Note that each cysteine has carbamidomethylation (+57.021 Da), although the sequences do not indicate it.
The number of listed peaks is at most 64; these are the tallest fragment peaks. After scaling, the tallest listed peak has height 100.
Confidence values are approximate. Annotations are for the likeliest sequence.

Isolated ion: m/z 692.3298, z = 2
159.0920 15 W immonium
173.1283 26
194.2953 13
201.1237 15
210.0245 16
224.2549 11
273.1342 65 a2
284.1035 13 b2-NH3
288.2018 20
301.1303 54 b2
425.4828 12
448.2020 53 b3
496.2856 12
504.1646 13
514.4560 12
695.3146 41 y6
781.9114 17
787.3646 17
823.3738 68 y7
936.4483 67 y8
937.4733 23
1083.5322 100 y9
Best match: NWFIQSTCATR (prob. 90%)
Mods: only the fixed ones; Chemical formula: C60H90N18O18S; Calculated mass: 1382.6401 Da; Precursor error: +3.6 ppm; Matched intensity: 70%; Bonds covered: 4 of 10; Measured neutral mass: 1382.645 Da

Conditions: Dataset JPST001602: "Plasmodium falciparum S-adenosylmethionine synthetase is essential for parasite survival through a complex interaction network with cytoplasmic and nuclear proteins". The sample: organism: Plasmodium falciparum; strain: NF54; extract: streptavidin pull-down of biotinylated proteins; method: nanoLC-MS/MS Orbitrap Exploris 480 DDA positive mode. Proteins were subjected to digestion with trypsin. The peptide ions were fragmented by HCD.